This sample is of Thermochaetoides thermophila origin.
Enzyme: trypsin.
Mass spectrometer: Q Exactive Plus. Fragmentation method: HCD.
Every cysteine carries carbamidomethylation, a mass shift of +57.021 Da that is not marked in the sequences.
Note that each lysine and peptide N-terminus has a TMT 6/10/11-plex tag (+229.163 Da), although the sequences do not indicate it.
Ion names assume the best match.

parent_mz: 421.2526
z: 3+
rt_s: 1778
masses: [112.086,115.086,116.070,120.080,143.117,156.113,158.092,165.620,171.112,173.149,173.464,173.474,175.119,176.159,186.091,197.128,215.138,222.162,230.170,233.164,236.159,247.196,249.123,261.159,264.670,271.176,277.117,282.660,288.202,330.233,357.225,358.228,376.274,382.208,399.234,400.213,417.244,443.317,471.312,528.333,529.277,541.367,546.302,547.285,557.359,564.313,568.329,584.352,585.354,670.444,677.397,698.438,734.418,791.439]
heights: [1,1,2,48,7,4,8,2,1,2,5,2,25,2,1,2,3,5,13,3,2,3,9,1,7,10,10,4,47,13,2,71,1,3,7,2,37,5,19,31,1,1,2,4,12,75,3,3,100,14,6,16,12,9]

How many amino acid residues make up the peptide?
It contains 9 residues.

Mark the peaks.
y1+ +R = 175.119, y2+ +L = 288.202, y3+ +E = 417.244, y4+ +F = 564.313, y4++ = 282.660, y5+ +L = 677.397, y6+ +G = 734.418, y7+ +G = 791.439, b1+ +Q = 358.228, b2+ +L = 471.312, b3+ +G = 528.333, b4+ +G = 585.354, b5+ +L = 698.438, y1-NH3+ = 158.092, y2-NH3+ = 271.176, y3-H2O+ = 399.234, y4-H2O+ = 546.302, y4-NH3+ = 547.285, b4-NH3+ = 568.329, a1+ = 330.233, a2+ = 443.317, a4+ = 557.359, a5+ = 670.444, int. LG-CO = 143.117, int. LG = 171.112, int. LF-CO = 233.164, int. FE-CO = 249.123, int. LF = 261.159, int. FE = 277.117, immonium R-NH3 = 112.086, immonium F = 120.080, tag ion = 230.170

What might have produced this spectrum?
QLGGLFELR [secure]

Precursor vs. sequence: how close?
Calculation gives m/z 421.2537, hence an error of -2.6 ppm.

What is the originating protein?
NIPSNAP domain-containing protein (CTHT_0010700, G0S0N9, Chaetomium thermophilum), residues 251 to 259.

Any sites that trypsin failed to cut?
Zero missed sites.